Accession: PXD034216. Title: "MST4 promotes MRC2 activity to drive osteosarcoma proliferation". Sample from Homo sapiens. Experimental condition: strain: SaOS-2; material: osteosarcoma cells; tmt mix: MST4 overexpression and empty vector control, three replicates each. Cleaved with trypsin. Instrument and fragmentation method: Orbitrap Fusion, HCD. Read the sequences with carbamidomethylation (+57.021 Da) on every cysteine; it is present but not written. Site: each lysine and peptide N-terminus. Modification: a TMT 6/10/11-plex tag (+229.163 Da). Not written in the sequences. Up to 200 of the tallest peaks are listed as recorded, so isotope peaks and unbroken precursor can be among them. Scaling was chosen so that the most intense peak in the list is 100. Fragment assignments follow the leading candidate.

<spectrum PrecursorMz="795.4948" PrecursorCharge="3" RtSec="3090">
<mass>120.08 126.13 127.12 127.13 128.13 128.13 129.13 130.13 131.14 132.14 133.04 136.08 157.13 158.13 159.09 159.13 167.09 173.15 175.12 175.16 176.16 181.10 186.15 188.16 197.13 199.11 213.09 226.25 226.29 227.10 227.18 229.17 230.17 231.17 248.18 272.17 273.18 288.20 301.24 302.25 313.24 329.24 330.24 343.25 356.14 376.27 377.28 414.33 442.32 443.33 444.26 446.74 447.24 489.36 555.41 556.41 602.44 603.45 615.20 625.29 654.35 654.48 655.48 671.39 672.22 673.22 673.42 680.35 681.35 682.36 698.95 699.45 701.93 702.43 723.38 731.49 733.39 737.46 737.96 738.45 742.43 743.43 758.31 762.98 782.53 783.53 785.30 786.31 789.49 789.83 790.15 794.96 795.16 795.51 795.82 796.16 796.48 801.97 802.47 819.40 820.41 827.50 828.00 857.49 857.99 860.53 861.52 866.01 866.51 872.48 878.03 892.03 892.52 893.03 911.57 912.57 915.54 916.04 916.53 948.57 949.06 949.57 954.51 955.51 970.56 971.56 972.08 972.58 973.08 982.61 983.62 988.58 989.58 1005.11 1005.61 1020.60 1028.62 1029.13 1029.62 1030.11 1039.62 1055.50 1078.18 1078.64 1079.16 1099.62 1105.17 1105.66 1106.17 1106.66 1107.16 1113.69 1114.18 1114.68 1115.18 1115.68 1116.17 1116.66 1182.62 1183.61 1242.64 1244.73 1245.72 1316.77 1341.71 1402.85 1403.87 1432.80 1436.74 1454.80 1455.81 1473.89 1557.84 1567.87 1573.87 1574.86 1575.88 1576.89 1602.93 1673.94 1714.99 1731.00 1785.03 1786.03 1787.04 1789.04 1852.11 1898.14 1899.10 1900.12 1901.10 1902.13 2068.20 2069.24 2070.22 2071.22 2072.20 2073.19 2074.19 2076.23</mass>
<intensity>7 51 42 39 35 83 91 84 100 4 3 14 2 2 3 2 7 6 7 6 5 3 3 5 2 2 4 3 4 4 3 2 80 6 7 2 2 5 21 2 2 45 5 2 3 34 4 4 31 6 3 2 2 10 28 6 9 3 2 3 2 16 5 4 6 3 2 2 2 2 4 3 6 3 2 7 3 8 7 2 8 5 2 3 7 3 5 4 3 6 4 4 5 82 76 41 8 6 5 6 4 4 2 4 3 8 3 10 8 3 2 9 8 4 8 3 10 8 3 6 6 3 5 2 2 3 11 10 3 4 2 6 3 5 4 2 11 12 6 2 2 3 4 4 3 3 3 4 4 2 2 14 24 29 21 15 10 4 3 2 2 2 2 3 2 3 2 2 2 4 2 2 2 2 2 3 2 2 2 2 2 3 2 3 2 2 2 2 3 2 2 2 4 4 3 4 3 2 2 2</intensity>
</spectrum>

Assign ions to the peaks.
y1 +K = 376.27, y2 +I = 489.36, y3 +L = 602.44, y4 +E = 731.49, y5 +E = 860.53, y6 +Q = 988.58, y7^2+ +K = 673.42, y8 +G = 1402.85, y8^2+ = 701.93, y9 +A = 1473.89, y9^2+ = 737.46, y10 +E = 1602.93, y10^2+ = 801.97, y11 +Q = 1731.00, y11^2+ = 866.01, y12^2+ +V = 915.54, y13^2+ +L = 972.08, y14^2+ +I = 1028.62, b1 +V = 329.24, b2 +I = 442.32, b3 +L = 555.41, b4 +V = 654.48, b5 +Q = 782.53, b6 +E = 911.57, b7 +A = 982.61, b8 +G = 1039.62, b9^2+ +K = 698.95, b10^2+ +Q = 762.98, b11^2+ +E = 827.50, b12^2+ +E = 892.03, b13^2+ +L = 948.57, b14^2+ +I = 1005.11, y6-NH3 = 971.56, y11-NH3^2+ = 857.49, a1 = 301.24, a2 = 414.33, p-H2O^3+ = 789.49, p-NH3^3+ = 789.83, IL internal = 227.18, cleaved tag = 230.17, tag reporter = 126.13, tag reporter = 127.12, tag reporter = 127.13, tag reporter = 128.13, tag reporter = 128.13, tag reporter = 129.13, tag reporter = 130.13, tag reporter = 131.14, tag reporter iso1 = 132.14, cleaved tag iso1 = 231.17, a1 iso1 = 302.25, y1 iso1 = 377.28, b2 iso1 = 443.33, b3 iso1 = 556.41, y3 iso1 = 603.45, b4 iso1 = 655.48, b9^2+ iso1 = 699.45, y8^2+ iso1 = 702.43, y9^2+ iso1 = 737.96, y9^2+ iso2 = 738.45, b5 iso1 = 783.53, b11^2+ iso1 = 828.00, y11-NH3^2+ iso1 = 857.99, y11^2+ iso1 = 866.51, b12^2+ iso1 = 892.52, b12^2+ iso2 = 893.03, b6 iso1 = 912.57, y12^2+ iso1 = 916.04, y13^2+ iso1 = 972.58, y13^2+ iso2 = 973.08, y6 iso1 = 989.58, b14^2+ iso1 = 1005.61, y14^2+ iso1 = 1029.13, y14^2+ iso2 = 1029.62

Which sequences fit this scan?
VILVQEAGKQEELIK (confidence 99%)

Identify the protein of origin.
Protein ECT2 (ECT2, Q9H8V3), residues 53 to 67.

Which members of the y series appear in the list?
y1, y2, y3, y4, y5, y6, y7, y8, y9, y10, y11, y12, y13 and y14.